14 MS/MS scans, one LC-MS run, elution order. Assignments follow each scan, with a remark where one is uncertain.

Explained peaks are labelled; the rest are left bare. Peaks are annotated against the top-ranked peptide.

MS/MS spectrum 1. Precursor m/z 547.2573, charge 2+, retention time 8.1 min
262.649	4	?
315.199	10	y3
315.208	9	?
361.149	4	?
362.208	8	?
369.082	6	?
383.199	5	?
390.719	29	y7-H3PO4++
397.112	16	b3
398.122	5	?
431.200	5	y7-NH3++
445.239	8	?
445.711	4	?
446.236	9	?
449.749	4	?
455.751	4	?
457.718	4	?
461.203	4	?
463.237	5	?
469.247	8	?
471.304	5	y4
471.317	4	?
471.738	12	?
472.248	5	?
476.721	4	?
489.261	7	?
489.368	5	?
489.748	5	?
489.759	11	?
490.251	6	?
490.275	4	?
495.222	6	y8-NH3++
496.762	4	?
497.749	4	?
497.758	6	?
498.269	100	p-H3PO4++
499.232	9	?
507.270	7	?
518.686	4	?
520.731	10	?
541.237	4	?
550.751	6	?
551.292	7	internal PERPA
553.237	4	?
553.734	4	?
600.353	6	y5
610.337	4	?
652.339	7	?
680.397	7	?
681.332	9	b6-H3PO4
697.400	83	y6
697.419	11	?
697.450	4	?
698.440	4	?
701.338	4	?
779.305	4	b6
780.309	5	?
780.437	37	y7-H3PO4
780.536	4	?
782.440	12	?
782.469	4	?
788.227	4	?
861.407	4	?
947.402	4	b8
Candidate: SQT(+79.97)PERPAK
Posterior probability: 98%
Modifications: phosphorylation on T3
Error: +3.3 ppm
Matched intensity: 52%
Residues the ladder does not order: S1-T3, P7-A8

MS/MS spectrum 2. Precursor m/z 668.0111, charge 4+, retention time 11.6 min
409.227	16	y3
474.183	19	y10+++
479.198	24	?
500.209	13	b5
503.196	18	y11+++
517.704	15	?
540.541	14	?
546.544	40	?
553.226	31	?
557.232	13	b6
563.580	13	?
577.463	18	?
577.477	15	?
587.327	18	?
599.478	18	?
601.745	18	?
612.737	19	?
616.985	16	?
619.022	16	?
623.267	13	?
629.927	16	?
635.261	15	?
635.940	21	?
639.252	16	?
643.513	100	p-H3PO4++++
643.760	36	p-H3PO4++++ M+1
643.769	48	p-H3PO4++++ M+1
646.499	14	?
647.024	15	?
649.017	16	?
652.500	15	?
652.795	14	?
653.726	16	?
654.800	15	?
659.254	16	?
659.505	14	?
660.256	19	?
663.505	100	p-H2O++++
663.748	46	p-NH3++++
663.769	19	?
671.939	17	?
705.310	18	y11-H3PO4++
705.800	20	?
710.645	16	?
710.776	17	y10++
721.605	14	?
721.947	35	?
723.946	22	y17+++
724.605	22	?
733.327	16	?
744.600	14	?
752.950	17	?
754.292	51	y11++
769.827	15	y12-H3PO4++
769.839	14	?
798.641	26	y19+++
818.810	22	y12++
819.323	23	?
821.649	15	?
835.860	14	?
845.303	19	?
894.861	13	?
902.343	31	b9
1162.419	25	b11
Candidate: STSSHGTDEMESSSY(+79.97)RDRS(+79.97)PHR
Posterior probability: 50%
Close rivals: STSSHGTDEMESSS(+79.97)YRDRS(+79.97)PHR - 10%; STSSHGTDEMESSS(+79.97)Y(+79.97)RDRSPHR - 10%; STSSHGTDEMESS(+79.97)SYRDRS(+79.97)PHR - 10%; other - 20%
The site of the modification is ambiguous.

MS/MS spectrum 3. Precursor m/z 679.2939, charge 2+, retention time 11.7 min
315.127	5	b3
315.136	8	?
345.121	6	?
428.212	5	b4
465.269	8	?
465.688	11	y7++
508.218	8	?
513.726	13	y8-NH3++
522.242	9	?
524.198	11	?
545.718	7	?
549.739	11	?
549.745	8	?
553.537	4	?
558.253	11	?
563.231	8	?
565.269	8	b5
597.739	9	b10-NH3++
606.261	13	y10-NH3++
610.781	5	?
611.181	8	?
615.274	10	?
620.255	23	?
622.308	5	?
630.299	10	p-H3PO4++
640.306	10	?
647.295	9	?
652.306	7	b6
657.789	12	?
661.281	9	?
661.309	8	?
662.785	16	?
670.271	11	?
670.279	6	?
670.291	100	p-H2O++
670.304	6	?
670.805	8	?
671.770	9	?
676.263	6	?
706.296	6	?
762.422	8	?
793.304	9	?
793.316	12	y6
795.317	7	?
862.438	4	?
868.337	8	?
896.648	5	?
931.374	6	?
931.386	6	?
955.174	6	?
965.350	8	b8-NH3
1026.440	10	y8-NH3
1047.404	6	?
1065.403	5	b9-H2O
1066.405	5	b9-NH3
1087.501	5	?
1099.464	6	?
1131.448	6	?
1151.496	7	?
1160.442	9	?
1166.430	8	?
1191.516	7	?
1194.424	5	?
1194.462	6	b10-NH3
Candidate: ENALHSY(+79.97)STQK
Posterior probability: 85%
Close rivals: other - 15%
Modifications: phosphorylation on Y7
Error: +1.6 ppm
Matched intensity: 37%
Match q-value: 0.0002
Protein's organism: Homo sapiens
Residues the ladder does not order: E1-A3, Y7-K11

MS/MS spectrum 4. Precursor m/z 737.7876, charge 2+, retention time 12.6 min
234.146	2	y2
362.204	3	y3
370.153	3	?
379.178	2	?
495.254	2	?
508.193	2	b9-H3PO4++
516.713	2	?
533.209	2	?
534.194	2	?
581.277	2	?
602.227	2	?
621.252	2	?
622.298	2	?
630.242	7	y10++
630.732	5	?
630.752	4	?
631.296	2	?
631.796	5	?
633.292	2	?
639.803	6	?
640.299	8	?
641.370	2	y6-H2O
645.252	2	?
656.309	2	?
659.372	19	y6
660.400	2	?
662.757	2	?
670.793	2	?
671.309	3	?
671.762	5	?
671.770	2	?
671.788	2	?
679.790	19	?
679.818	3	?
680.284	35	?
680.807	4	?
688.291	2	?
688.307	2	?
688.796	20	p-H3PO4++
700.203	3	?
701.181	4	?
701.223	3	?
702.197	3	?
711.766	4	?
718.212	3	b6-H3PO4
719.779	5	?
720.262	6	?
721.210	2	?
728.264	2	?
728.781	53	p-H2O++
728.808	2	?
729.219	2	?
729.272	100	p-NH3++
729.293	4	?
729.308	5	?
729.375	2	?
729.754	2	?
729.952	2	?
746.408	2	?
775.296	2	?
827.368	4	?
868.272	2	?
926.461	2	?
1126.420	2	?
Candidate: QSHS(+79.97)ES(+79.97)PSLQSK
Posterior probability: 65%
Close rivals: QS(+79.97)HS(+79.97)ESPSLQSK - 20%; QS(+79.97)HSES(+79.97)PSLQSK - 5%
The site of the modification is ambiguous.
Protein's organism: Homo sapiens

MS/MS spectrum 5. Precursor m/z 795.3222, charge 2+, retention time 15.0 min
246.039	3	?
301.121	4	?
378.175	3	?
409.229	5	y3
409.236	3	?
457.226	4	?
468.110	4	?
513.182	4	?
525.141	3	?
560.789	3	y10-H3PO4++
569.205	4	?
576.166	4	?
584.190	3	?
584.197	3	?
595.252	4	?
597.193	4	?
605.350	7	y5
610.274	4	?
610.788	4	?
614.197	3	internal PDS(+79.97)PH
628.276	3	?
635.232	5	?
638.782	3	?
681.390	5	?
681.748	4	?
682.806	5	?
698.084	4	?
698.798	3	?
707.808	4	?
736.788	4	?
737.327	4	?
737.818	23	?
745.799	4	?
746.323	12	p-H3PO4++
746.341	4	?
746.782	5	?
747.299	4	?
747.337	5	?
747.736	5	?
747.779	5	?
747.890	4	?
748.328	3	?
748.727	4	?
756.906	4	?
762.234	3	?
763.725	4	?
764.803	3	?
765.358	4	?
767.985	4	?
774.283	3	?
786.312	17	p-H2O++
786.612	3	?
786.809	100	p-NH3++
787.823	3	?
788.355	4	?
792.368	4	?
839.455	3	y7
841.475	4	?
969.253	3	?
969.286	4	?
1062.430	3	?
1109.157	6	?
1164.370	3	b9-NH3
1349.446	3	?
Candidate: QY(+79.97)PDS(+79.97)PHPVPHR
Posterior probability: 90%
Modifications: phosphorylation on Y2 and phosphorylation on S5
Error: +4.6 ppm
Matched intensity: 40%
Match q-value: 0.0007
Protein's organism: Homo sapiens
Residues the ladder does not order: Q1-S5, P6-H7, P8-V9, P10-R12

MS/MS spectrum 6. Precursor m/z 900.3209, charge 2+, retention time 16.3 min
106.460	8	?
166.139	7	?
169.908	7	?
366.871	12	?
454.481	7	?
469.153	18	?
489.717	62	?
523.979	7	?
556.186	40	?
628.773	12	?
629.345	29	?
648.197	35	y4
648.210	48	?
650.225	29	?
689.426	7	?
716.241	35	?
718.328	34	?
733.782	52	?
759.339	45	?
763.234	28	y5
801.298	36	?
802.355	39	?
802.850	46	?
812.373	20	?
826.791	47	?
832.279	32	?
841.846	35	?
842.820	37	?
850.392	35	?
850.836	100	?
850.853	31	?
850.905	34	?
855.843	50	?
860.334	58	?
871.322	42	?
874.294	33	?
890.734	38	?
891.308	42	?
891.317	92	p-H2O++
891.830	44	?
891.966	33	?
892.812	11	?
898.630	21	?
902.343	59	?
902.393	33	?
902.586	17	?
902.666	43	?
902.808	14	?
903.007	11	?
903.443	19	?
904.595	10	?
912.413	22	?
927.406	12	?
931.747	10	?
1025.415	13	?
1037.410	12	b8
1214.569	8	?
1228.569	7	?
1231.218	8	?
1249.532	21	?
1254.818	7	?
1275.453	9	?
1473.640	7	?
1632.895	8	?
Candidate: NVYSSSRY(+79.97)DDY(+79.97)DR
Posterior probability: 25%
Close rivals: NVY(+79.97)SSSRYDDY(+79.97)DR - 20%; NVYSS(+79.97)SRYDDY(+79.97)DR - 5%; NVYSSS(+79.97)RYDDY(+79.97)DR - 5%; other - 45%
The site of the modification is ambiguous.

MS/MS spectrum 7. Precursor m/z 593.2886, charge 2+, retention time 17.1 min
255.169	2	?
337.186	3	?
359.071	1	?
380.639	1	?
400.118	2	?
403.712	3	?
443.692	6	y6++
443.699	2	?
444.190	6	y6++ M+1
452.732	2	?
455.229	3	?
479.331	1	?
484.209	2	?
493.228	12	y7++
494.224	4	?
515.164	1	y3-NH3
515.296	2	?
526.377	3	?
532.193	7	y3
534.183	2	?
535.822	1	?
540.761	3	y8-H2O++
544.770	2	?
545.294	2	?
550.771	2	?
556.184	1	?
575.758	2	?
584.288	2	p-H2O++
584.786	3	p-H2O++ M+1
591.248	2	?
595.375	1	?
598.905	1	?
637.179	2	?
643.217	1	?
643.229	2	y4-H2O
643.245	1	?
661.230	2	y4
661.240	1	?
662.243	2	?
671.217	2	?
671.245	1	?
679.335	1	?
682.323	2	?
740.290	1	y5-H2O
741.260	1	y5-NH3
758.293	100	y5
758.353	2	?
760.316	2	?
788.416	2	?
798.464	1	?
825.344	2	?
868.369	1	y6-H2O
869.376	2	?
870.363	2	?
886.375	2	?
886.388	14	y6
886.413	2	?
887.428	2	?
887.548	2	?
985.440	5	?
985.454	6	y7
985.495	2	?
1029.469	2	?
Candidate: SLVKPENY(+79.97)R
Posterior probability: 99%
Modifications: phosphorylation on Y8
Error: +3.0 ppm
Matched intensity: 65%
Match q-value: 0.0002
Protein's organism: Homo sapiens
Residues the ladder does not order: S1-L2, N7-R9

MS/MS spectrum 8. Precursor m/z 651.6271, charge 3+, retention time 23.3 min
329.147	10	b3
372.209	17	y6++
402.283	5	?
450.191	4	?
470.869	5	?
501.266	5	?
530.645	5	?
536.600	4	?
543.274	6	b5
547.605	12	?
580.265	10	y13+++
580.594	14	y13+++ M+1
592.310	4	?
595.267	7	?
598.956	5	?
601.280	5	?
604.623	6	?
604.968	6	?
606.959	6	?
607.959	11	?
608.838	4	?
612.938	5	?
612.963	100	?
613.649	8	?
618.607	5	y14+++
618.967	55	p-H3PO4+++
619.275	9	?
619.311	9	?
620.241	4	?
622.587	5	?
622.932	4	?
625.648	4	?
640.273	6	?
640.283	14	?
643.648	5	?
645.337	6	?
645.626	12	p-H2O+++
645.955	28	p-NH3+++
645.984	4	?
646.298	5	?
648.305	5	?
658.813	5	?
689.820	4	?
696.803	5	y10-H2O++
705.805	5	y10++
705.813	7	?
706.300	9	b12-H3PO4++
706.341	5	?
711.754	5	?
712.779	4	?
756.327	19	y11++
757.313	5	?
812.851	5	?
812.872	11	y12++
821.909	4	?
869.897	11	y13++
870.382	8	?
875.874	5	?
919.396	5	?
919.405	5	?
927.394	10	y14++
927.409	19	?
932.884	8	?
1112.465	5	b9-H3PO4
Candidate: VDNLTY(+79.97)RTS(+79.97)PDSLRR
Posterior probability: 65%
Close rivals: VDNLTYRT(+79.97)S(+79.97)PDSLRR - 15%; VDNLTY(+79.97)RT(+79.97)SPDSLRR - 5%
The site of the modification is ambiguous.
Protein's organism: Homo sapiens

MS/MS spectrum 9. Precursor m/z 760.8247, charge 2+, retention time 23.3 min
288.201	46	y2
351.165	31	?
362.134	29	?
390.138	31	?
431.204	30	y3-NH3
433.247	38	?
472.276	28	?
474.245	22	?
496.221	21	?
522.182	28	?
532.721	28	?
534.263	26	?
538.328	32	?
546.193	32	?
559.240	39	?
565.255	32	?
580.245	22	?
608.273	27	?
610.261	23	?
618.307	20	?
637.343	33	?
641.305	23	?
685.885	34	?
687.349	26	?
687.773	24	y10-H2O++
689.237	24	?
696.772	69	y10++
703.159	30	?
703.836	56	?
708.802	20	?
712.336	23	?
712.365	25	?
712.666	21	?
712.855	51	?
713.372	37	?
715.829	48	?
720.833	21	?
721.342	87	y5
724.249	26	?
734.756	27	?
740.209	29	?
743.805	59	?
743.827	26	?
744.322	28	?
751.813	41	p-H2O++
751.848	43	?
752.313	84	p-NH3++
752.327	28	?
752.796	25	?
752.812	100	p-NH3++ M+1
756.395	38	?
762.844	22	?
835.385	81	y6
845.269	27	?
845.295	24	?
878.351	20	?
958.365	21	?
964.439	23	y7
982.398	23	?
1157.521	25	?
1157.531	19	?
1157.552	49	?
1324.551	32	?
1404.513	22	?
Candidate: KQGY(+79.97)ENLC(+57.02)C(+57.02)LR
Posterior probability: 99%
Modifications: phosphorylation on Y4, carbamidomethylation on C8 and carbamidomethylation on C9
Error: +2.3 ppm
Matched intensity: 27%
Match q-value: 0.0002
Protein's organism: Homo sapiens
Residues the ladder does not order: Q2-Y4, L7-C9, L10-R11

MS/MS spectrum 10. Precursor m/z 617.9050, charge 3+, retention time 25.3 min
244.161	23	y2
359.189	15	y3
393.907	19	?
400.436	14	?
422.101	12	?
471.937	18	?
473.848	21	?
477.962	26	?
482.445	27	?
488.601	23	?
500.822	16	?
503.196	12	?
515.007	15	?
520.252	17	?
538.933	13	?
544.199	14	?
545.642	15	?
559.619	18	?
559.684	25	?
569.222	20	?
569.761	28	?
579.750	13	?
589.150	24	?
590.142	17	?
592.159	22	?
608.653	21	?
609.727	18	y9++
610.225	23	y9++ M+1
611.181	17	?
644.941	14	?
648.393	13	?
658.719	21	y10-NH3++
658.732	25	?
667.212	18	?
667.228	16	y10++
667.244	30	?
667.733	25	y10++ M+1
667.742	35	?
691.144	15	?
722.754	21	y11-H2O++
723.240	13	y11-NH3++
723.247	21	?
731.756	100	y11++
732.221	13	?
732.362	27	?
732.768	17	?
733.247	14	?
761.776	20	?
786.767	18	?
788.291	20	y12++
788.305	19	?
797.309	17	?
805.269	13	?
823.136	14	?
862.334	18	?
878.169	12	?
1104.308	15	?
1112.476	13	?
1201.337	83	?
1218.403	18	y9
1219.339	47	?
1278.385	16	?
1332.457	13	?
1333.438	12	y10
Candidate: EFLEDY(+79.97)DDDRDDPK
Posterior probability: 90%
Modifications: phosphorylation on Y6
Error: +2.6 ppm
Matched intensity: 24%
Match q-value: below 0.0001
Protein's organism: Homo sapiens
Residues the ladder does not order: E1-F2, Y6-D11, P13-K14

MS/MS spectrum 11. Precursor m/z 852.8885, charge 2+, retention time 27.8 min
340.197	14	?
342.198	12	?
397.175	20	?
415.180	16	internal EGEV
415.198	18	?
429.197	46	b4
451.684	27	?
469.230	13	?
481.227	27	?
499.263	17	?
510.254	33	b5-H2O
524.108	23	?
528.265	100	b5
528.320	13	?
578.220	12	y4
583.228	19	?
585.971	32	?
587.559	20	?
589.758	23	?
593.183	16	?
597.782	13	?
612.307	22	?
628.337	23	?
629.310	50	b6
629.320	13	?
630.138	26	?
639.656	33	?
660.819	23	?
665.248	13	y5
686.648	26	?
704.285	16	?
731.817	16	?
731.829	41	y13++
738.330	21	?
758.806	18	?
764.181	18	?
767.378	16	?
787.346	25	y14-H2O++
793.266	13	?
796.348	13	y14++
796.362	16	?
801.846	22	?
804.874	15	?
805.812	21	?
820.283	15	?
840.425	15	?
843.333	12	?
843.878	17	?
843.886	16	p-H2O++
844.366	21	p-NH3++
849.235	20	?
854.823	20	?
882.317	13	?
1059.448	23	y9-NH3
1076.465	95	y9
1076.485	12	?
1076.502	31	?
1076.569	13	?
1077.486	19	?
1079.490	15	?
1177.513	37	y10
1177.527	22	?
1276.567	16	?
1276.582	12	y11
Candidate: LEGEVTPNSLSTSY(+79.97)K
Posterior probability: 98%
Modifications: phosphorylation on Y14
Error: -1.8 ppm
Matched intensity: 38%
Protein's organism: Homo sapiens
Residues the ladder does not order: G3-E4, P7-L10, T12-K15

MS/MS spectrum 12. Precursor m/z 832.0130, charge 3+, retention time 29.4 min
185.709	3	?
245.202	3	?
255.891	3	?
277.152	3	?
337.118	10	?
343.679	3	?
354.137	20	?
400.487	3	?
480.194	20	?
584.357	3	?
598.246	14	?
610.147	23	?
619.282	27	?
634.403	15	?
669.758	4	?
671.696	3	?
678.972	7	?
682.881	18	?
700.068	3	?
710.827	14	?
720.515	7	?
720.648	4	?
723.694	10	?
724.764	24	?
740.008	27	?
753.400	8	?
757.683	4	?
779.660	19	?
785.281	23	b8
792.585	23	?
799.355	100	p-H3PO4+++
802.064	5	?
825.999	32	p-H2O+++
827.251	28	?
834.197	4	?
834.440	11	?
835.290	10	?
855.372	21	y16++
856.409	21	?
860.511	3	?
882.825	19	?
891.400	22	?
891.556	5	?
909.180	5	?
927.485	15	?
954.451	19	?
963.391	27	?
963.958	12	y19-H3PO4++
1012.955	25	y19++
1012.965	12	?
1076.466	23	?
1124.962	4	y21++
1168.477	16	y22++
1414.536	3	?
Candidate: TGSGS(+79.97)PFAGNS(+79.97)PAREGEQDAASLK
Posterior probability: 30%
Close rivals: TGSGS(+79.97)PFAGNSPAREGEQDAAS(+79.97)LK - 25%; other - 45%
The site of the modification is ambiguous.

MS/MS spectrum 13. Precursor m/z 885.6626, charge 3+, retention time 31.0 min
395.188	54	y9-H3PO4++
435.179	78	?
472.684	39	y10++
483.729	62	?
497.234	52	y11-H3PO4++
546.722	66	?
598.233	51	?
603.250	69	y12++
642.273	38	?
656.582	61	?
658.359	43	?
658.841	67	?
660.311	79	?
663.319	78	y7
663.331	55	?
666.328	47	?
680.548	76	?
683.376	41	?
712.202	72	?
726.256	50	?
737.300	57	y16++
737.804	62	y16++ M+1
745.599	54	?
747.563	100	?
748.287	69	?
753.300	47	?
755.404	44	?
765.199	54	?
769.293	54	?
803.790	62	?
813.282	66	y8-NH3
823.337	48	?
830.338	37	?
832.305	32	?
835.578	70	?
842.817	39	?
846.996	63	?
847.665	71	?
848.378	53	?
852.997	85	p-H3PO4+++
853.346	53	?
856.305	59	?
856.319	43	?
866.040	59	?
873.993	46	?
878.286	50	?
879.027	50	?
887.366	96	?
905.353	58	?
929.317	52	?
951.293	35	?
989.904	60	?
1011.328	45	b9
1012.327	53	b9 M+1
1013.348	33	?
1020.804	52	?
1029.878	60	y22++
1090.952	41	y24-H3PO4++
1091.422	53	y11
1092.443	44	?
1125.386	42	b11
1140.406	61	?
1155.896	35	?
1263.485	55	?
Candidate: GFGDGYNGY(+79.97)GGGPGGGNFGGS(+79.97)PGYGGGR
Posterior probability: 45%
Close rivals: GFGDGY(+79.97)NGYGGGPGGGNFGGS(+79.97)PGYGGGR - 35%; GFGDGYNGY(+79.97)GGGPGGGNFGGSPGY(+79.97)GGGR - 5%; other - 15%
The site of the modification is ambiguous.
Protein's organism: Homo sapiens

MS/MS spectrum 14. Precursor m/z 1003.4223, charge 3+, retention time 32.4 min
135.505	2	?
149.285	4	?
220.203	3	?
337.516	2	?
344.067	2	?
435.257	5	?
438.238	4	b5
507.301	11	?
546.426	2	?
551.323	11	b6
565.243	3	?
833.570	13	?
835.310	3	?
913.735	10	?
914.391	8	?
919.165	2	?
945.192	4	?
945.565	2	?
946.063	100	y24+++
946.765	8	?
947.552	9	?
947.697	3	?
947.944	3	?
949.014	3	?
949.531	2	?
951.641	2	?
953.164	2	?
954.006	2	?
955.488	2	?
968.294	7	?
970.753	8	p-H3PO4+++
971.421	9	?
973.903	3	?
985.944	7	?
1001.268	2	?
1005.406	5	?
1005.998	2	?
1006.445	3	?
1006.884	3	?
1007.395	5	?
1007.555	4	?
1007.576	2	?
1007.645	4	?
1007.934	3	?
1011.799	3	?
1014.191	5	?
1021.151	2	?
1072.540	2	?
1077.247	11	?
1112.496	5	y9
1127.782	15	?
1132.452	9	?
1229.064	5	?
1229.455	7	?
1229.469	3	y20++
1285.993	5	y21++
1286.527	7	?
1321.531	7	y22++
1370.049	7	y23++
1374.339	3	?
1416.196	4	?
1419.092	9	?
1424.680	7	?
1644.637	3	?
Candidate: TAPPALPTGY(+79.97)DSEEEEESRPMSYDEK
Posterior probability: 40%
Close rivals: TAPPALPTGYDSEEEEESRPMSY(+79.97)DEK - 10%; other - 50%
The site of the modification is ambiguous.

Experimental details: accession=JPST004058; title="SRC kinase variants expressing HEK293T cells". The specimen is from Homo sapiens. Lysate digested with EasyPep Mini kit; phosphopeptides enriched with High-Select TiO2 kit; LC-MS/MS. The proteins had been digested by trypsin.